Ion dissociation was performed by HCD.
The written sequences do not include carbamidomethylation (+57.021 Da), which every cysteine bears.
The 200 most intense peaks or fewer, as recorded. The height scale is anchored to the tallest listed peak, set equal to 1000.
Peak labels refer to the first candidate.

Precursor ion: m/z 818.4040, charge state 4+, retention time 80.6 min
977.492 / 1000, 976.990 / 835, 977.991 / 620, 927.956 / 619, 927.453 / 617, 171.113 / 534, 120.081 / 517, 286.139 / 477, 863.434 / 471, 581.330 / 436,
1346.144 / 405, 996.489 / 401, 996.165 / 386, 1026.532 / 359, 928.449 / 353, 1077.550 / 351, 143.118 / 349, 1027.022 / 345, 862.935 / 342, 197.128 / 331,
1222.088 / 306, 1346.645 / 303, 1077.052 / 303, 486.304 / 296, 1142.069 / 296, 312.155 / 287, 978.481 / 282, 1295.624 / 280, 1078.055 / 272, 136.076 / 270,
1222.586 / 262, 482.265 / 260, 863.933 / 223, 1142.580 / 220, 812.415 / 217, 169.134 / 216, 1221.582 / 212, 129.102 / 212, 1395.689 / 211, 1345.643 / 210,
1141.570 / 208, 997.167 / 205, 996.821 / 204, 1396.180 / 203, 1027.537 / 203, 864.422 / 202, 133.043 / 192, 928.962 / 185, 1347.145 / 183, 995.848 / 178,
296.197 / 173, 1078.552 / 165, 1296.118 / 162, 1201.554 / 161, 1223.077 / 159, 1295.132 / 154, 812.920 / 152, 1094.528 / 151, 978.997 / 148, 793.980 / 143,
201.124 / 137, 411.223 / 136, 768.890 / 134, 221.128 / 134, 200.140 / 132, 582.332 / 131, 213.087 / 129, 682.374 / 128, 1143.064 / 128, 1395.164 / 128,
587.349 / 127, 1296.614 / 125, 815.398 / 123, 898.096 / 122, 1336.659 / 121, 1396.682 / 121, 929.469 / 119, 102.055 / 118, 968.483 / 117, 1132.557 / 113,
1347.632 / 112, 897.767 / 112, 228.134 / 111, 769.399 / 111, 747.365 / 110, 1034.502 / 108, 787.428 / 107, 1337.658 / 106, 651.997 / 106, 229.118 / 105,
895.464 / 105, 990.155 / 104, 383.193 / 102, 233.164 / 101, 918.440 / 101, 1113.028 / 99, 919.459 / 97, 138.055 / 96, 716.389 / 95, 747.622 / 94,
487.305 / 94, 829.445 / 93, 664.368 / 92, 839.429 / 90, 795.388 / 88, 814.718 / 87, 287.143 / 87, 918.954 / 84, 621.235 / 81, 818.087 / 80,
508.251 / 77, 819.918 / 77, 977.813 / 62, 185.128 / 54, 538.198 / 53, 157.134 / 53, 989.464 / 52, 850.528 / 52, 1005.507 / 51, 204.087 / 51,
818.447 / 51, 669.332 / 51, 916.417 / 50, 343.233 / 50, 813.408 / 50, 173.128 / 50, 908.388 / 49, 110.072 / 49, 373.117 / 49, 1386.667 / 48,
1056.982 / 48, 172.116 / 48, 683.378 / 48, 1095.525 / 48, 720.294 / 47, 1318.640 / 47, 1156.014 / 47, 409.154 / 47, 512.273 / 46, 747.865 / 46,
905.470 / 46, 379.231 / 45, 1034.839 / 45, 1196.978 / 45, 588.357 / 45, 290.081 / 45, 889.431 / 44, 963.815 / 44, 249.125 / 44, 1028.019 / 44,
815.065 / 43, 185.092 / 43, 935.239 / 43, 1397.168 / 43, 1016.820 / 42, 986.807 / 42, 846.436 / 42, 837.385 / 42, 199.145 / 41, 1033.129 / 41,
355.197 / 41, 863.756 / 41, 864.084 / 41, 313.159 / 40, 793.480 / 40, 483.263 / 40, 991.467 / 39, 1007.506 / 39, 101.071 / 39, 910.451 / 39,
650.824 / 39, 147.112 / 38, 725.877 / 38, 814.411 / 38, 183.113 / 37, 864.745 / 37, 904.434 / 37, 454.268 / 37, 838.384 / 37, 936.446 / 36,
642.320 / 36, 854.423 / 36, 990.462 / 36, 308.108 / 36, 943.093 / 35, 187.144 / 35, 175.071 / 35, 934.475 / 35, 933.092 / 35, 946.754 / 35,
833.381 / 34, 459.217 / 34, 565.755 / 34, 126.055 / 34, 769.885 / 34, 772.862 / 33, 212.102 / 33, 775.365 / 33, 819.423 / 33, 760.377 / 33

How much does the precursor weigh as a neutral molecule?
Mass (neutral) 3269.587 Da, computed as (m/z − 1.00728) × 4.

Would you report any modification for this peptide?
No modification to report.

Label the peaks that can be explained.
y17++ isotope 977.49, y17++ 976.99, y17++ 2nd isotope 977.99, y16++ isotope 927.96, y16++ 927.45, b2 171.11, immonium F 120.08, b3 286.14, y15++ isotope 863.43, b6 581.33, y23++ isotope 1346.14, y18++ 1026.53, y19++ isotope 1077.55, a2 143.12, y15++ 862.94, int(PV) 197.13, y21++ isotope 1222.09, y23++ 2nd isotope 1346.65, y19++ 1077.05, y20++ isotope 1142.07, int(DPV) 312.16, y22++ isotope 1295.62, y19++ 2nd isotope 1078.06, y21++ 2nd isotope 1222.59, b5 482.27, y15++ 2nd isotope 863.93, y20++ 2nd isotope 1142.58, y14++ 812.42, int(PV-CO) 169.13, y21++ 1221.58, y23++ 1345.64, y20++ 1141.57, immonium C(cam) 133.04, y23++ 3rd isotope 1347.15, y26+++ 995.85, int(PVV) 296.20, y19++ 3rd isotope 1078.55, y22++ 2nd isotope 1296.12, b11-H2O 1201.55, y22++ 1295.13, y14++ isotope 812.92, int(VT) 201.12, int(DPVV) 411.22, y13++ 768.89, int(TF-CO) 221.13, b6 isotope 582.33, int(DP) 213.09, b7 682.37, y24++ 1395.16, y22++ 3rd isotope 1296.61, y11 1336.66, immonium E 102.06, y17-NH3++ 968.48, y20-H2O++ 1132.56, y11 isotope 1337.66, int(VE) 229.12, b4 383.19, y16-H2O++ 918.44, y16-NH3++ isotope 919.46, b8 829.45, b7-H2O 664.37, y21+++ 814.72, b3 isotope 287.14, y16-NH3++ 918.95, int(TFCE) 538.20, b9 989.46, y7-NH3 813.41, int(VT-CO) 173.13, y24-NH3++ 1386.67, b2 isotope 172.12, b7 isotope 683.38, b12 1318.64, int(TFC) 409.15, int(CE) 290.08, int(TF) 249.13, int(DP-CO) 185.09, int(VV) 199.15, a4 355.20, y22+++ 863.76, y22+++ isotope 864.08, int(DPV) isotope 313.16, b9 2nd isotope 991.47, y7-NH3 isotope 814.41, int(VT-H2O) 183.11, a5 454.27, y15-NH3++ 854.42, b9 isotope 990.46, int(FC) 308.11, int(SS) 175.07, int(PN) 212.10, y13-NH3++ 760.38

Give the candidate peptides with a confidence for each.
VADPVVTFCETVVETSSLKCFAETPNKKN
ID confidence: confident, 98%
Other candidates: nothing close

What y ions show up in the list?
y11, y13, y14, y15, y16, y17, y18, y19, y20, y21, y22, y23, y24 and y26.

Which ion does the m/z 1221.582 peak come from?
m/z 1221.582 corresponds to y21++, i.e. the last 21 residues (CETVVETSSLKCFAETPNKKN), charge 2+.

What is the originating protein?
116 kDa U5 small nuclear ribonucleoprotein component (EFTUD2, Q15029), residues 655 to 683.